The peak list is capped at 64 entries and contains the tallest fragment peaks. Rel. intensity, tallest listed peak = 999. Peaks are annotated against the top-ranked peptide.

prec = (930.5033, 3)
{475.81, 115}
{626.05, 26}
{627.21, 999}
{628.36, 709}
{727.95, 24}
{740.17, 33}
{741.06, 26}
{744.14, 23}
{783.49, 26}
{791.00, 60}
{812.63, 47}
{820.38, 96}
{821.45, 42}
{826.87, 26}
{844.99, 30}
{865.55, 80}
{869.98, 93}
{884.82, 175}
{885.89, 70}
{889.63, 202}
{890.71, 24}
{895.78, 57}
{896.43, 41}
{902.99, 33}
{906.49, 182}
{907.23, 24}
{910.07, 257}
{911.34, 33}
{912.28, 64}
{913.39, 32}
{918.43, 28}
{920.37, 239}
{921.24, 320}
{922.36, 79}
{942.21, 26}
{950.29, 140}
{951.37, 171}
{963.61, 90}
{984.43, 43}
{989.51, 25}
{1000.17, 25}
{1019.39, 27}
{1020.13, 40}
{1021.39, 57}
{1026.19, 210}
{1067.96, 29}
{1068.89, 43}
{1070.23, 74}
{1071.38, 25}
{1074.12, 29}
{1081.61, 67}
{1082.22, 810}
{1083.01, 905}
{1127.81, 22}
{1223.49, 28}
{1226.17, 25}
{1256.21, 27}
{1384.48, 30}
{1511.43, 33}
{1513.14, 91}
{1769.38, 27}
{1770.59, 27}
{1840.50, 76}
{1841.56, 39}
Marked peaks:
627.21: y4
475.81: y7(2+) +PLI
820.38: b11(2+)
884.82: b12(2+) +E
920.37: b13(2+) +A
1082.22: b16(2+) +PLI
951.37: y15-H2O(2+) or y15-NH3(2+)
Best candidate: (+229.16)-EQQQQQQQQQQEAPLIPGPK(+229.16)
Estimated probability: 0.90
Modifications: a TMT 6/10/11-plex tag on the N-terminus and a TMT 6/10/11-plex tag on K20
Chemical formula: C114[13C]8H199N33[15N]2O39
Cleavages seen: 4 of 19
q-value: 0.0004
Observed mass: 2788.488 Da
Order taken from the database: E1-Q11, P14-I16, P17-K20

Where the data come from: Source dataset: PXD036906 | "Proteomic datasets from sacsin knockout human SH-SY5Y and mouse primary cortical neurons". Source organism: Mus musculus. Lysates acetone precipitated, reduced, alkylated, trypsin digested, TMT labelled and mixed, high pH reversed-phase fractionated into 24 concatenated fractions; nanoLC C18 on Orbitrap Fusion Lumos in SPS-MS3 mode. The proteins were cleaved with trypsin. Fragmentation was done with CID. The fragment scans are low resolution (about ±0.5 m/z).